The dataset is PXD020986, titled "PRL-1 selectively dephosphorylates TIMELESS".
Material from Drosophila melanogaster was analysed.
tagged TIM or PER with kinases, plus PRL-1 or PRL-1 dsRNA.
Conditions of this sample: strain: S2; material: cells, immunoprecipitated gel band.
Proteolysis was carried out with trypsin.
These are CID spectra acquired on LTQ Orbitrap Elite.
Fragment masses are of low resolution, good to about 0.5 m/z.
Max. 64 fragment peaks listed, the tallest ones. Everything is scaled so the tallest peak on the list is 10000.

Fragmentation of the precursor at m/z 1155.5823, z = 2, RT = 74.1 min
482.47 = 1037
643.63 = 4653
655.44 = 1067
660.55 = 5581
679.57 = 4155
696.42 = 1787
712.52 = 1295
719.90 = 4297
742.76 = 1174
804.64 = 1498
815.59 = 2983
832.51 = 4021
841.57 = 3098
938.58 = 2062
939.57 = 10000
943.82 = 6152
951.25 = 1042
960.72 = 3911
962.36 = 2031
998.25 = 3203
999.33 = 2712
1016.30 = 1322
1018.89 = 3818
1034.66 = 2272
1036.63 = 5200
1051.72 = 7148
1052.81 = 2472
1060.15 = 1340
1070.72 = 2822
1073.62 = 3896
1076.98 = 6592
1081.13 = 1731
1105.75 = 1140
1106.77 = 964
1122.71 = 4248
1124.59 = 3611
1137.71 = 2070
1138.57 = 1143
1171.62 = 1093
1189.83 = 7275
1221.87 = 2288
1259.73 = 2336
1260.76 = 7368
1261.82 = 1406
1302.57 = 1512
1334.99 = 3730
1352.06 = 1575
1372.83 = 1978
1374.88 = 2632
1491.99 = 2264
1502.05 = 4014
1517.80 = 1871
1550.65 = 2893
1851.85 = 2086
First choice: [-17.0265]-QLQELTNQLADLQATNEELR - 90%
Modifications: cyclisation to pyroglutamate on the N-terminus
Calculated monoisotopic mass: 2309.1499 Da
Error: +0.1 ppm
Explained intensity: 32%
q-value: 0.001
From protein: Protein lava lamp (lva, Q8MSS1)
Protein positions: 373-392
Species: Drosophila melanogaster
Precursor neutral mass: 2309.150 Da
Order taken from the database: Q1-E4, L5-T6, N7-Q8, A14-T15, N16-R20
Ions assigned:
660.55: y5
832.51: y7
960.72: y8
1073.62: y9
1259.73: y11
1372.83: y12
482.47: b4
696.42: b6
938.58: b8
1051.72: b9
1122.71: b10
815.59: y7-NH3
1171.62: y10-NH3
679.57: b6-NH3
1034.66: b9-NH3
1105.75: b10-NH3
1052.81: b9 13C
1106.77: b10-NH3 13C